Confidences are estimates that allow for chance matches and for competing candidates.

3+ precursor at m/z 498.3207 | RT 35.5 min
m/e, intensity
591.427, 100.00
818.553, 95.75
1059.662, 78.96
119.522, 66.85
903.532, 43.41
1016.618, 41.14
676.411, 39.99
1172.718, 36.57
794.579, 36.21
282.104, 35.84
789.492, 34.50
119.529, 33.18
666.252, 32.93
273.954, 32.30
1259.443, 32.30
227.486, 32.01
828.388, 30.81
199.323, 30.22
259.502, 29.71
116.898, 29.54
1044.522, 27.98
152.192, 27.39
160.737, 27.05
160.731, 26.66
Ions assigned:
* 676.411 = z4
* 789.492 = z5
* 903.532 = z6
* 1016.618 = z7
* 591.427 = c2
* 818.553 = c4
* 1059.662 = c7
Matches:
1. (+304.21)-RLNIGPSK(+304.21) (prob. 99%)
Modified residues: a TMTpro tag on the N-terminus and a TMTpro tag on K8; Theoretical neutral mass: 1491.9382 Da; Error: +1.4 ppm; Backbone bonds with an ion: 5 of 7; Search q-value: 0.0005; Source protein: Collagen alpha-3(VI) chain (COL6A3, P12111); Order not shown by the fragments: G5-S7

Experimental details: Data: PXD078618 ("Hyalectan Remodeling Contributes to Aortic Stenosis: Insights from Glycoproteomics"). Sampled organism(s): Homo sapiens. Experimental condition: material: aortic valve leaflet; extract: guanidine HCl extract, glycopeptide enriched (HILIC-Z); multiplexed groups: control valve, noncalcified and calcified regions of diseased valve, pooled reference. Proteins were cut into peptides with trypsin. Fragment spectra were generated by EThcD and measured on Orbitrap Ascend.